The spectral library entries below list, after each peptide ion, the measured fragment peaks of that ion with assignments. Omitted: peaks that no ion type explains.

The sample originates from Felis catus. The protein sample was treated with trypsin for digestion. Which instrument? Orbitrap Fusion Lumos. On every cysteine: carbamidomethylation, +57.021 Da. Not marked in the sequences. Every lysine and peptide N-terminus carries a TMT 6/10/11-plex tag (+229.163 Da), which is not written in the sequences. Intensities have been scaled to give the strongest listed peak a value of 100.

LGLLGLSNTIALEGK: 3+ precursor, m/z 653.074
433.2969 ... 100% <y2+>
746.4609 ... 89% <y5+>
562.3398 ... 74% <y3+>
683.4652 ... 71% <b5+>
796.5493 ... 61% <b6+>
675.4236 ... 54% <y4+>
883.5813 ... 36% <b7+>
1098.6716 ... 35% <b9+>
1080.6606 ... 34% <b9-H2O+>
626.4440 ... 30% <b4+>
513.3597 ... 26% <b3+>
997.6237 ... 26% <b8+>
376.2757 ... 17% <y1+>
230.1698 ... 15% <cleaved tag>
285.1190 ... 14% <internal SNT-H2O>
859.5444 ... 12% <y6+>
768.5544 ... 11% <a6+>
865.5703 ... 10% <b7-H2O+>
216.0974 ... 9% <internal NT>
303.1296 ... 8% <internal SNT>
544.3298 ... 8% <y3-H2O+>
157.1332 ... 7% <internal IA-CO>
198.0870 ... 6% <internal NT-H2O>
1282.7909 ... 6% <b11+>
979.6130 ... 5% <b8-H2O+>
215.1388 ... 5% <internal TI>
400.2758 ... 5% <b2+>
1070.6775 ... 5% <a9+>
1211.7543 ... 5% <b10+>
185.1280 ... 5% <internal IA>
485.3641 ... 5% <a3+>
728.4495 ... 4% <y5-H2O+>
202.0818 ... 4% <internal SN>
343.2541 ... 3% <b1+>
1193.7437 ... 3% <b10-H2O+>
960.5907 ... 2% <y7+>
598.4473 ... 2% <a4+>
187.1435 ... 2% <internal TI-CO>
Posterior probability: 99%

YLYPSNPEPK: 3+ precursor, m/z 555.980
473.3280 ... 100% <y2+>
669.3801 ... 65% <b3+>
376.2754 ... 64% <y1+>
506.3171 ... 36% <b2+>
230.1698 ... 32% <cleaved tag>
967.5046 ... 23% <b6+>
227.1023 ... 17% <internal PE>
393.2330 ... 16% <b1+>
699.4227 ... 13% <y4+>
136.0754 ... 11% <Y immonium>
584.3598 ... 11% <y3-H2O+>
199.1074 ... 10% <internal PE-CO>
835.4543 ... 10% <b5-H2O+>
853.4628 ... 9% <b5+>
237.1677 ... 8% <y2++>
641.3840 ... 7% <a3+>
602.3712 ... 7% <y3+>
939.5107 ... 6% <a6+>
281.1233 ... 6% <internal PSN-H2O>
341.2100 ... 6% <y4-H2O++>
365.2381 ... 4% <a1+>
949.5006 ... 4% <b6-H2O+>
350.2155 ... 4% <y4++>
299.1349 ... 3% <internal PSN>
478.3246 ... 3% <a2+>
Posterior probability: 99%

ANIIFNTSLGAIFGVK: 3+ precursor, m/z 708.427
376.2758 ... 100% <y1+>
120.0806 ... 62% <F immonium>
230.1701 ... 53% <cleaved tag>
679.4338 ... 52% <y4+>
532.3655 ... 45% <y3+>
641.4194 ... 42% <b4+>
920.5746 ... 22% <y7+>
788.4895 ... 21% <b5+>
792.5203 ... 20% <y5+>
1003.5750 ... 19% <b7+>
528.3331 ... 17% <b3+>
1090.6134 ... 17% <b8+>
475.3452 ... 15% <y2+>
902.5329 ... 15% <b6+>
Posterior probability: 99%

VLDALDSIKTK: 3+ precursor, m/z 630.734
517.8515 ... 100% <y5++>
230.1694 ... 89% <cleaved tag>
781.4803 ... 55% <y10++>
667.4254 ... 53% <y8++>
557.3489 ... 47% <b3+>
856.4973 ... 44% <b6+>
329.2378 ... 38% <b1+>
376.2749 ... 37% <y1+>
301.2427 ... 20% <a1+>
724.9374 ... 18% <y9++>
628.3839 ... 13% <b4+>
834.5806 ... 12% <y3+>
477.3225 ... 12% <y2+>
943.5286 ... 11% <b7+>
707.4398 ... 11% <b9++>
1149.7191 ... 10% <y6+>
474.3349 ... 10% <y4++>
624.7319 ... 9% <precursor-H2O+++>
Posterior probability: 99%

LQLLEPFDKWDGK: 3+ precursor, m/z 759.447
230.1701 ... 100% <cleaved tag>
546.3344 ... 80% <y5++>
725.9088 ... 51% <y8++>
433.2969 ... 50% <y2+>
826.5257 ... 45% <b5+>
584.4016 ... 40% <b3+>
343.2538 ... 37% <b1+>
120.0808 ... 36% <F immonium>
376.2750 ... 36% <y1+>
1185.6736 ... 34% <b8+>
922.5236 ... 32% <b11++>
471.3131 ... 28% <b2+>
Posterior probability: 99%

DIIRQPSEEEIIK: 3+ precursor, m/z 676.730
376.2759 ... 100% <y1+>
230.1700 ... 94% <cleaved tag>
489.3600 ... 49% <y2+>
713.8730 ... 45% <b10++>
838.4944 ... 36% <b5-NH3+>
602.4444 ... 34% <y3+>
770.4165 ... 32% <b11++>
842.4954 ... 26% <y12++>
826.9570 ... 25% <b12++>
584.8289 ... 24% <b8++>
731.4866 ... 23% <y4+>
1173.6586 ... 22% <y8+>
670.7269 ... 21% <precursor-H2O+++>
860.5284 ... 20% <y5+>
649.3535 ... 20% <b9++>
345.1972 ... 19% <b1+>
428.2668 ... 17% <b5++>
458.2805 ... 16% <b2+>
571.3615 ... 16% <b3+>
364.2369 ... 15% <b4++>
710.4344 ... 14% <b4-NH3+>
Posterior probability: 99%